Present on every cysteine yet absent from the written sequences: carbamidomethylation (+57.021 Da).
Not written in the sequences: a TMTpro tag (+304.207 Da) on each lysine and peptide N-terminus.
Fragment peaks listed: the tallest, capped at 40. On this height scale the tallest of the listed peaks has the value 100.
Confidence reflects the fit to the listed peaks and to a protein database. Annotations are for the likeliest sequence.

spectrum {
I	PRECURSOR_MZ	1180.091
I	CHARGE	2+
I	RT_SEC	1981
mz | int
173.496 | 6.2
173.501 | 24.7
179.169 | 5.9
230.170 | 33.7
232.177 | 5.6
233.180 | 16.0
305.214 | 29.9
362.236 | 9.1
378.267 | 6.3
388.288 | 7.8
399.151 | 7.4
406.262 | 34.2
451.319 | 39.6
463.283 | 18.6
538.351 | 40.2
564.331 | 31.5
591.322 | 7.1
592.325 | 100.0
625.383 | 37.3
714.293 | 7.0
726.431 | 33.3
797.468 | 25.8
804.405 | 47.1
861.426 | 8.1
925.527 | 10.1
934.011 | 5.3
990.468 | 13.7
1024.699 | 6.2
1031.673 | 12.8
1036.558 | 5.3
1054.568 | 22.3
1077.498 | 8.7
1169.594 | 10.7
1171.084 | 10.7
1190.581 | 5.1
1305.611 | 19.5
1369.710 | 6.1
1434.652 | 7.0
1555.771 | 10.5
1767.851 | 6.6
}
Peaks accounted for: 451.319 y1 +K; 538.351 y2 +S; 625.383 y3 +S; 726.431 y4 +T; 797.468 y5 +A; 925.527 y6 +Q; 1054.568 y7 +E; 1169.594 y8 +D; 1369.710 y10 +SL; 1555.771 y12 +GE; 1767.851 y14 +PD; 406.262 b1 +T; 463.283 b2 +G; 592.325 b3 +E; 804.405 b5 +PD; 861.426 b6 +G; 990.468 b7 +E; 1077.498 b8 +S; 1190.581 b9 +L; 1305.611 b10 +D; 1434.652 b11 +E; 1036.558 y7-H2O; 378.267 a1; 564.331 a3; 1171.084 precursor-H2O++; 399.151 int(GEPD); 305.214 cleaved tag
First choice: TGEPDGESLDEQATSSK (99%)
Mods: only the fixed ones; Monoisotopic mass: 2358.1684 Da; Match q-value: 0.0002; From protein: CDC42 effector protein (Rho GTPase binding) 4 (Predicted), isoform CRA_a (Cdc42ep4, A0A8I5Y758); Precursor neutral mass: 2358.167 Da

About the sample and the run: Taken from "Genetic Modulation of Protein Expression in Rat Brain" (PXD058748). Origin (species): Rattus norvegicus. Sample conditions: material: whole brain. Protease for the digest: trypsin. These are HCD spectra acquired on Orbitrap Fusion.